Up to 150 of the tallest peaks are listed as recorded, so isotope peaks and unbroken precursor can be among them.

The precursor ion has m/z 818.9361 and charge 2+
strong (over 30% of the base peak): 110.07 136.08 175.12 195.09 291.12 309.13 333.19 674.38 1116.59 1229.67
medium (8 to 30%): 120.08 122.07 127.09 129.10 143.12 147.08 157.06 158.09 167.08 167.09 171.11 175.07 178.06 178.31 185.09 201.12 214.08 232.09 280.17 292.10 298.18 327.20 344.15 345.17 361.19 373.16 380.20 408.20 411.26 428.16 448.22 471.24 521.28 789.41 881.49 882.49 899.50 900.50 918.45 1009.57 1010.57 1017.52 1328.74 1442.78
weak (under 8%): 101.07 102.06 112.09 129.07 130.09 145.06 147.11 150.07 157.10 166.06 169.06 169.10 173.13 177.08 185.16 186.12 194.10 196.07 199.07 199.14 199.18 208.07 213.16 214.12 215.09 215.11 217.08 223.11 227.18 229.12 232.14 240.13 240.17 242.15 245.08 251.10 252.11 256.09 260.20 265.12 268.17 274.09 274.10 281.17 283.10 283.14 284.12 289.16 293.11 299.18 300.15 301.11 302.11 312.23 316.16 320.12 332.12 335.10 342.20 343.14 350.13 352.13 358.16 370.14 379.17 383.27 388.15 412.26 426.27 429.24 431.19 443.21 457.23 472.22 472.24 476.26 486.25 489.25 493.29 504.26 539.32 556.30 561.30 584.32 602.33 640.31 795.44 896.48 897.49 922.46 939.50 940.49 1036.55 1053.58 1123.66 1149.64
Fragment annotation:
y1+ +R 175.12
y2+ +G 232.14
y3+ +T 333.19
y4+ +D 448.22
y5+ +I 561.30
y6+ +I 674.38
y7+ +D 789.41
y8+ +E 918.45
y9+ +V 1017.52
y10+ +V 1116.59
y11+ +L 1229.67
y12+ +V 1328.74
y13+ +N 1442.78
b2+ +GH 195.09
b3+ +N 309.13
b4+ +V 408.20
b5+ +L 521.28
y1-NH3+ 158.09
y2-NH3+ 215.11
y3-NH3+ 316.16
y4-NH3+ 431.19
b2-H2O+ 177.08
b3-H2O+ 291.12
b3-NH3+ 292.10
b5-NH3+ 504.26
a2+ 167.09
a4+ 380.20
a5+ 493.29
internal-VL-CO 185.16
internal-NV-CO 186.12
internal-DT-H2O 199.07
internal-VV 199.14
internal-II-CO 199.18
internal-VE-CO 201.12
internal-VL 213.16
internal-NV 214.12
internal-DT 217.08
internal-II 227.18
internal-VE 229.12
internal-ED 245.08
internal-HN 252.11
internal-DTG-H2O 256.09
internal-DTG 274.10
internal-VLV 312.23
internal-NVL 327.20
internal-DII 342.20
internal-VED 344.15
internal-EDI 358.16
internal-NVLV 426.27
internal-VVED 443.21
internal-VEDI 457.23
imm(E) 102.06
imm(H) 110.07
imm(R-NH3) 112.09
Interpretation: GHNVLVVEDIIDTGR
Conf.: firm
Alternative assignments: none found
Modified residues: none | Chemical formula: C70H117N21O24 | Calculated mass: 1635.8580 Da | Mass error: -0.2 ppm | Species: Scylla paramamosain | Measured neutral mass: 1635.858 Da | Order not shown by the fragments: G1-H2

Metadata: Sample source (organism): Scylla paramamosain. Enzyme used for proteolysis: trypsin. Fragmentation by HCD; spectra measured on Orbitrap Fusion Lumos.